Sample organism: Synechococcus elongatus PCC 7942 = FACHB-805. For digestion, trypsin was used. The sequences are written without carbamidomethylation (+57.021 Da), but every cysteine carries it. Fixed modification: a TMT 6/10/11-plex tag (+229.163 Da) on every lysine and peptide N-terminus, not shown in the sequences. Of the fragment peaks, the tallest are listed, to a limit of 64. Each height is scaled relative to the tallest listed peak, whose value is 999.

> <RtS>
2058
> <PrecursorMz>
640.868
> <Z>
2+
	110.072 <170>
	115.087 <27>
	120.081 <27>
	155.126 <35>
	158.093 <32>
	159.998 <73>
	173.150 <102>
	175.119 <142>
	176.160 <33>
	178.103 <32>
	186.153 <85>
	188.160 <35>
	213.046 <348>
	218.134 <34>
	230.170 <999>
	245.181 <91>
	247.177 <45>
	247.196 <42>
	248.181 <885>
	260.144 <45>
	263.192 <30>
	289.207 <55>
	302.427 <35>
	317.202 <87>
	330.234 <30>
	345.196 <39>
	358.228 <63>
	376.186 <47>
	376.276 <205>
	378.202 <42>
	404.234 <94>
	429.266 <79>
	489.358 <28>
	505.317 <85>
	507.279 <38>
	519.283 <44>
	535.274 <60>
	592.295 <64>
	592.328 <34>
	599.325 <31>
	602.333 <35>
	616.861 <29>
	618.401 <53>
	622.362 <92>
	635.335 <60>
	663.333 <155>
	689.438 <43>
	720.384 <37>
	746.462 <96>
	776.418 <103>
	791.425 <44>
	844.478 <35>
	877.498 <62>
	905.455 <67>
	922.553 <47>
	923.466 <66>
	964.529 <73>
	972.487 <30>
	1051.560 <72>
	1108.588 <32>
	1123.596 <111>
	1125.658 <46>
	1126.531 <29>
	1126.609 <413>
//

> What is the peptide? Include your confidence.
#1 SSMGAIEK (99%)

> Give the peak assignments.
  230.170 whole tag
  289.207 a1+
  317.202 b1+
  376.276 y1+
  404.234 b2+
  505.317 y2+
  507.279 a3+
  535.274 b3+
  592.295 b4+
  618.401 y3+
  635.335 a5+
  663.333 b5+
  689.438 y4+
  746.462 y5+
  776.418 b6+
  877.498 y6+
  905.455 b7+
  964.529 y7+
Probable co-eluting peptide: QAYQALK, 2+, precursor 640.39. Ions: b2+ 429.266, y2+ 489.358, b3+ 592.328, b4+ 720.384, b5+ 791.425, y6+ 922.553